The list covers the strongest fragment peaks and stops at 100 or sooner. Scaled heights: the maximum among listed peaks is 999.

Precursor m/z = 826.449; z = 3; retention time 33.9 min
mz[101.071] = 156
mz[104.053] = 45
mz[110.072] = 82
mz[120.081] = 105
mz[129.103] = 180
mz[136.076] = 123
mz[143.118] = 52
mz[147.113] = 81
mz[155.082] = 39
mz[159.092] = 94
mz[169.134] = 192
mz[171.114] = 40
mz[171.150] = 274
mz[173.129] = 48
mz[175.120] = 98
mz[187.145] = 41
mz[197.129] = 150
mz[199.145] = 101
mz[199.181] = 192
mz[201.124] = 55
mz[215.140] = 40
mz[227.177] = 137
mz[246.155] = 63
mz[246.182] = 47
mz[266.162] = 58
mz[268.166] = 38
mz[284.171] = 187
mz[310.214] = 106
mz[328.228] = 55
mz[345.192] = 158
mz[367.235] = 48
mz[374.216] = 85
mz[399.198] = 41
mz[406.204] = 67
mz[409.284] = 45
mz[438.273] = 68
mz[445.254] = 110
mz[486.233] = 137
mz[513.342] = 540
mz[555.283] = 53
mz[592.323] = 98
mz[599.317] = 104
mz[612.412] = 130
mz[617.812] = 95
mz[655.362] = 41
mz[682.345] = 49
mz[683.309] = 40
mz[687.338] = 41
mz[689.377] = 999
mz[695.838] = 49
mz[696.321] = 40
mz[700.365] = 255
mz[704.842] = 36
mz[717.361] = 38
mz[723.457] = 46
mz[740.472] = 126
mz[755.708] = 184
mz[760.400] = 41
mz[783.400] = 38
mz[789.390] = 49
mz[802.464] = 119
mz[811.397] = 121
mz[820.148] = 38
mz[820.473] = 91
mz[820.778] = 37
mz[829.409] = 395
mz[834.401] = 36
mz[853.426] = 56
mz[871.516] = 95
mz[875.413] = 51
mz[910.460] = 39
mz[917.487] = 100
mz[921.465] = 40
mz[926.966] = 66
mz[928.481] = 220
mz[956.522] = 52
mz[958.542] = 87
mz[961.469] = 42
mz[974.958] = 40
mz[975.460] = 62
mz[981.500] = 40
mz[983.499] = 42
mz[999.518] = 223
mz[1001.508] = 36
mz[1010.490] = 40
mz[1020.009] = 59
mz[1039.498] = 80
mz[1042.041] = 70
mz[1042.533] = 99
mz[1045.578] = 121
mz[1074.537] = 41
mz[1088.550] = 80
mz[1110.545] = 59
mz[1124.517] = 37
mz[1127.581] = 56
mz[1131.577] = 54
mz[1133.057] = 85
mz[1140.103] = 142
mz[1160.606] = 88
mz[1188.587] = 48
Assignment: VVPVLQKEFNYDSSMQVPGIVK, almost certain, 99%
Mods: none; Elemental formula: C113H181N27O33S; Theoretical neutral mass: 2476.3036 Da; Explained intensity: 31%; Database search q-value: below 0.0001; Organism: Nitratidesulfovibrio vulgaris; Observed mass: 2476.325 Da
Assigned peaks: 101.071 = Imm-Q | 104.053 = Imm-M | 120.081 = Imm-F | 129.103 = y1-H2O | 136.076 = Imm-Y | 147.113 = y1 | 171.150 = a2 | 199.145 = b2 | 246.182 = y2 | 268.166 = internal PGI | 310.214 = internal PVL | 367.235 = internal VPGI | 409.284 = internal VPVL | 438.273 = b8-H2O(2+) | 513.342 = y5 | 612.412 = y6 | 740.472 = y7 | 760.400 = b13(2+) | 820.778 = precursor-NH3(3+) | 871.516 = y8 | 921.465 = y16(2+) | 958.542 = y9 | 1042.041 = y18(2+) | 1042.533 = y18(2+)+i | 1045.578 = y10 | 1131.577 = y20-NH3(2+) | 1140.103 = y20(2+) | 1160.606 = y11

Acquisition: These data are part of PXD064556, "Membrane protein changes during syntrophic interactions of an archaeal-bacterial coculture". Organisms in this study: Nitratidesulfovibrio vulgaris str. Hildenborough and Methanococcus maripaludis S2. Sample conditions: material: whole cells; medium: CCMA medium, anaerobic, 37 °C; time: stationary phase. Cleaved with trypsin. The measurements used Orbitrap Exploris 480 as the mass spectrometer and HCD for fragmentation.